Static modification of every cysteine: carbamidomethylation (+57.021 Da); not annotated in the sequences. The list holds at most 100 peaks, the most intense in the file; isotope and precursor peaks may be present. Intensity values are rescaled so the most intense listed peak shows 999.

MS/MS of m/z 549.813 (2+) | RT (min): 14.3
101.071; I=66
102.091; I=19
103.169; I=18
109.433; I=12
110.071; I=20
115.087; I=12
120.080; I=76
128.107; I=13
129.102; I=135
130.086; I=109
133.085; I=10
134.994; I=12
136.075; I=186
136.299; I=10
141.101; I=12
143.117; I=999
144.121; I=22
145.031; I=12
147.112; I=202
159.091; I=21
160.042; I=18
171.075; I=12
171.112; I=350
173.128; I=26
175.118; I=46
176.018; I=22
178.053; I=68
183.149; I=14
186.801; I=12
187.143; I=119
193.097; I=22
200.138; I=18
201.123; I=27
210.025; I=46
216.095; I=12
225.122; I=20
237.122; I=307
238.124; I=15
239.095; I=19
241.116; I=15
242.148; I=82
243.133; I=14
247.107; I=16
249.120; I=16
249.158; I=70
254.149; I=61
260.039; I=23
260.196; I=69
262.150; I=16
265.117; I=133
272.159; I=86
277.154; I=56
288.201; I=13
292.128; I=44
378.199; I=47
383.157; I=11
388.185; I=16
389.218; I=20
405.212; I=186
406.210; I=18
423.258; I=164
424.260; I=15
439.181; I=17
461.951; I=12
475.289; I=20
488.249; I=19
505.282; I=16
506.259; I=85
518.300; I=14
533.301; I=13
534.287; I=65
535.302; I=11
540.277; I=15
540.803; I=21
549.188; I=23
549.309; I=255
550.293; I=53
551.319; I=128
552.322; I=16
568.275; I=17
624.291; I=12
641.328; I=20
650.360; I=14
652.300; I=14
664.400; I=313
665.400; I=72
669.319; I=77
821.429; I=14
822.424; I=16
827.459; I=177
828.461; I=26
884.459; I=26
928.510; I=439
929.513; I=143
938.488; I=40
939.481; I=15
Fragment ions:
147.112 y1
260.196 y2
423.258 y3
664.400 y5
827.459 y6
928.510 y7
171.112 b2
272.159 b3
129.102 y1-H2O
130.086 y1-NH3
534.287 y4-NH3
505.282 y8-H2O++
254.149 b3-H2O
143.117 a2
540.803 precursor-H2O++
173.128 int. VT-CO
201.123 int. VT
237.122 int. TY-CO
242.148 int. LQ
247.107 int. TY-H2O
249.158 int. YL-CO
265.117 int. TY
277.154 int. YL
292.128 int. QY
378.199 int. TYL
405.212 int. YLQ
506.259 int. TYLQ
568.275 int. YLQY
101.071 immonium Q
136.075 immonium Y
144.121 a2 M+1
238.124 int. TY-CO M+1
424.260 y3 M+1
665.400 y5 M+1
828.461 y6 M+1
929.513 y7 M+1
Plausible peptides:
1) AVTYLQYIK [very strong]
Modifications: none
Formula: C53H83N11O14
Calculated monoisotopic mass: 1097.6121 Da
Explained intensity: 74%
Cleavages seen: 6 of 8
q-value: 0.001
Source protein: NACHT domain-containing protein (DDB_G0293032, Q54CE3)
Stretches of unproven order: A1-V2, L5-Q6

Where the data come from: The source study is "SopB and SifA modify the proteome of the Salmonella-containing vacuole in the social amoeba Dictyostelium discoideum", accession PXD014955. Species in the dataset: Dictyostelium discoideum and Salmonella enterica subsp. enterica serovar Typhimurium str. 14028S. Sample details: fraction: gel slice 1. The protease here was trypsin. Instrument: Q Exactive; fragmentation: HCD.